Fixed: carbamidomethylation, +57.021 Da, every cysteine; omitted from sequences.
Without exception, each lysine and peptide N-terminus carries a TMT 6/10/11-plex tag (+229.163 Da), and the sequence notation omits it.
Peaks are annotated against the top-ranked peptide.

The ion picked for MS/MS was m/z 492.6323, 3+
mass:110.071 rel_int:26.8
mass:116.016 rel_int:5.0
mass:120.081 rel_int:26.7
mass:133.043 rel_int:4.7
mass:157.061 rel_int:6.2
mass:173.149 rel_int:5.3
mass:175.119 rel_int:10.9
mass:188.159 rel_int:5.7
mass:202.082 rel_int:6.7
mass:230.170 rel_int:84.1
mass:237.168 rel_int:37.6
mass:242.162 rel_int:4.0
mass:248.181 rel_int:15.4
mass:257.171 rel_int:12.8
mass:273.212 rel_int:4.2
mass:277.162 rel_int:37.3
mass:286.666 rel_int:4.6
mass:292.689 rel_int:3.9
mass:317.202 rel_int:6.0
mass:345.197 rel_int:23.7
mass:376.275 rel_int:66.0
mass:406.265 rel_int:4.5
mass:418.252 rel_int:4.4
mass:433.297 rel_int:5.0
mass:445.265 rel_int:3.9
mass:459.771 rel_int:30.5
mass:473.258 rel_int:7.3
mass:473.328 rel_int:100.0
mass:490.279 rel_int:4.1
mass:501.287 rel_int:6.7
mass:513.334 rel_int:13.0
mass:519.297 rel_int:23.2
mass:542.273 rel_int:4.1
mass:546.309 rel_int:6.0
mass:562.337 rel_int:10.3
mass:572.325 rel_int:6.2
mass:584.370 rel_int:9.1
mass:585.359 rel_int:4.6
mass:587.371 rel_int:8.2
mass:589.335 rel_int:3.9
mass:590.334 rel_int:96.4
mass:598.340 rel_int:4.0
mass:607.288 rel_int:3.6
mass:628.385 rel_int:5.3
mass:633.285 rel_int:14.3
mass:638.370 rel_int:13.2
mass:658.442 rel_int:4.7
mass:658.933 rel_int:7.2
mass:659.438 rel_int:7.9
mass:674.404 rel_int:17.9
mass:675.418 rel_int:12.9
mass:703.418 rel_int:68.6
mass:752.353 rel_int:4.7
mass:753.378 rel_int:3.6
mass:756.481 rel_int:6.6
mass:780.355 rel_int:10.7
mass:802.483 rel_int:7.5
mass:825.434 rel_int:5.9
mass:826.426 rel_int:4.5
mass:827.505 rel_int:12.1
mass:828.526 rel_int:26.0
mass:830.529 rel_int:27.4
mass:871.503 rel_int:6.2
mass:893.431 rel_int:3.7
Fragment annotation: {"376.275": "y1", "473.328": "y2", "237.168": "y2²⁺", "587.371": "y3", "674.404": "y4", "317.202": "b1", "418.252": "b2", "519.297": "b3", "590.334": "b4", "703.418": "b5", "802.483": "b6", "501.287": "b3-H2O", "572.325": "b4-H2O", "871.503": "b7-H2O", "562.337": "a4", "675.418": "a5", "202.082": "internal-SN", "230.170": "whole tag"}
What it could be:
#1 STTALVSNPK (confidence 0.99)
Mass error: -0.7 ppm
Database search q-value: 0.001
Species: Canis lupus
Precursor neutral mass: 1474.875 Da

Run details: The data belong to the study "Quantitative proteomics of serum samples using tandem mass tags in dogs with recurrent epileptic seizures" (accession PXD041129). Sample: Canis lupus. Experimental condition: material: serum. Protein cleavage by trypsin. MS used: Q Exactive.